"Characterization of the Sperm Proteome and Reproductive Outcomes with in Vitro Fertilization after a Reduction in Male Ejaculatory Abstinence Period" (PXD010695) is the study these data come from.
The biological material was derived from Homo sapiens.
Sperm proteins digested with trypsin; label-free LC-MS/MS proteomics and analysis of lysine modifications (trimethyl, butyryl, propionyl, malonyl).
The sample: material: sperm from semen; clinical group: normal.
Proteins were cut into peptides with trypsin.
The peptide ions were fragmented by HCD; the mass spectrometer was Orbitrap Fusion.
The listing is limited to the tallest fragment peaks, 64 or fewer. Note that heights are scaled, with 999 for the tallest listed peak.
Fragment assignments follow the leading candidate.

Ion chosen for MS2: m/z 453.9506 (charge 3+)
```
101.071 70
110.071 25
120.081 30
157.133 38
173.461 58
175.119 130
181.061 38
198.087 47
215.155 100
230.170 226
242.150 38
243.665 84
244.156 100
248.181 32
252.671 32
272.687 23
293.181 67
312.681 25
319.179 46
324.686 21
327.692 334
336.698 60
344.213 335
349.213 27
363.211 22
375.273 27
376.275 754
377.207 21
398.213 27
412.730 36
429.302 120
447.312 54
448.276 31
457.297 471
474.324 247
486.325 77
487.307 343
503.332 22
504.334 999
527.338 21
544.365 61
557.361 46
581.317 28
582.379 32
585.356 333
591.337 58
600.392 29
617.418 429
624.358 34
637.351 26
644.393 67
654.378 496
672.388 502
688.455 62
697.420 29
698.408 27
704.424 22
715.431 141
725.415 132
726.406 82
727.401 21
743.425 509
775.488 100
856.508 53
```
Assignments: [(376.275, "y1 +K[TMT6plex]"), (504.334, "y2 +Q"), (252.671, "y2++"), (617.418, "y3 +L"), (688.455, "y4 +A"), (775.488, "y5 +S"), (344.213, "b1 +[TMT6plex]-N"), (457.297, "b2 +I"), (585.356, "b3 +Q"), (672.388, "b4 +S"), (743.425, "b5 +A"), (856.508, "b6 +L"), (486.325, "y2-H2O"), (487.307, "y2-NH3"), (244.156, "y2-NH3++"), (600.392, "y3-NH3"), (654.378, "b4-H2O"), (725.415, "b5-H2O"), (429.302, "a2"), (557.361, "a3"), (644.393, "a4"), (715.431, "a5"), (448.276, "prec-NH3+++"), (242.150, "IQ internal"), (101.071, "Imm-Q"), (230.170, "whole tag")]
Peptide matches:
1. [TMT6plex]-NIQSALQK[TMT6plex] (99%)
Modified residues: a TMT 6/10/11-plex tag on the N-terminus and a TMT 6/10/11-plex tag on K8
Mass error: +0.9 ppm
Explained intensity: 76%
Backbone bonds with an ion: 7 of 7
From protein: Tripartite motif-containing protein 42 (TRIM42, Q8IWZ5)
Position in protein: 714-721
Organism: Homo sapiens
Residues whose order the peaks leave open: none